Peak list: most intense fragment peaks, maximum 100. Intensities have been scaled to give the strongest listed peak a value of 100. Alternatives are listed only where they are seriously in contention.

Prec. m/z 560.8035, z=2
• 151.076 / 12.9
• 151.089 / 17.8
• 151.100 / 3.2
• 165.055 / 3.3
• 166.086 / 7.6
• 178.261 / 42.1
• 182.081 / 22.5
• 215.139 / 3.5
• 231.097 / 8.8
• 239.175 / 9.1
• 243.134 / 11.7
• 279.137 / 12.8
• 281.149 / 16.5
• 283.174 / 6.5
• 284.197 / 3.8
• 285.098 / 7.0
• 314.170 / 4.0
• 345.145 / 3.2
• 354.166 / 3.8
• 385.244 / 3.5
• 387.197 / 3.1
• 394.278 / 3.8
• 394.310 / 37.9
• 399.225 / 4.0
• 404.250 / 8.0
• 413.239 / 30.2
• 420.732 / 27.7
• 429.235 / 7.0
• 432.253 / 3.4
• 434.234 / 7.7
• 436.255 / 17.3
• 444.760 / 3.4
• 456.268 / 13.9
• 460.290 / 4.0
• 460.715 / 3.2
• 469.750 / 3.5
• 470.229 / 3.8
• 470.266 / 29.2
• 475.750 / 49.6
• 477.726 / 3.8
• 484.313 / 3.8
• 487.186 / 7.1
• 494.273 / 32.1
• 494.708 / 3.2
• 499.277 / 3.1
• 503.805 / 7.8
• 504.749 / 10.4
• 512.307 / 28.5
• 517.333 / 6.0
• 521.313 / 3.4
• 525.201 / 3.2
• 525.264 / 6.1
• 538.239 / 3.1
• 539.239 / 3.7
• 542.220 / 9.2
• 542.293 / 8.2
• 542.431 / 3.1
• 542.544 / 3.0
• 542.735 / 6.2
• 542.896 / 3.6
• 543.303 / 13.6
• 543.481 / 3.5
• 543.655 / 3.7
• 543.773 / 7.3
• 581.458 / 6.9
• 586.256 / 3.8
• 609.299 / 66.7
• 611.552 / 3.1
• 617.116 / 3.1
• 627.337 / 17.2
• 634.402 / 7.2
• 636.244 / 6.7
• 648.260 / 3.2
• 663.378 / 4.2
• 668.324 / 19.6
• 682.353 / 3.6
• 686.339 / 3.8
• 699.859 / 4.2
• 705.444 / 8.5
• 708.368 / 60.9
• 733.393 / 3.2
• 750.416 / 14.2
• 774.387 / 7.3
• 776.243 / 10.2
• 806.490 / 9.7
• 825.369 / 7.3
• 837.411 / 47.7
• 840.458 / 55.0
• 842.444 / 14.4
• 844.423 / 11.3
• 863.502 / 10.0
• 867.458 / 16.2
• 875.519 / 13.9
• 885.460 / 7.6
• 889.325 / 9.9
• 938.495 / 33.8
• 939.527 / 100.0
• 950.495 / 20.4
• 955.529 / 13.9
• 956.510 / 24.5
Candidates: {"VAIEVDGRVY": "99%"}
Mods: none
Theoretical neutral mass: 1119.5924 Da
Mass error: +0.0 ppm
Intensity explained: 49%
Protein: Extracellular sulfatase Sulf-2 (SULF2, Q8IWU5)
Fragment ions: [(182.081, "y1"), (281.149, "y2"), (494.273, "y4"), (609.299, "y5"), (708.368, "y6"), (837.411, "y7"), (950.495, "y8"), (475.750, "y8^2"), (284.197, "b3"), (413.239, "b4"), (512.307, "b5"), (627.337, "b6"), (840.458, "b8"), (420.732, "b8^2"), (939.527, "b9"), (470.266, "b9^2"), (385.244, "a4"), (484.313, "a5"), (215.139, "int. IE-CO"), (243.134, "int. IE"), (314.170, "int. AIE")]
Likely interfering peptide: EEISNLKAAF, 2+, precursor 561.30. Ions: y1 166.086, y4 436.255, y6 663.378, b6 686.339, y7 750.416, y8 863.502, b9 956.510

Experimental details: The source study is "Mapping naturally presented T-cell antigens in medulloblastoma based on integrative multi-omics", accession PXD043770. The sample originates from Homo sapiens. Recorded for this sample: material: brain tumor tissue; clinical group: medulloblastoma; extract: HLA class I immunoprecipitation (W6/32). Enzyme: none (no digestion step). Instrument: Orbitrap Fusion Lumos (fragmentation by CID).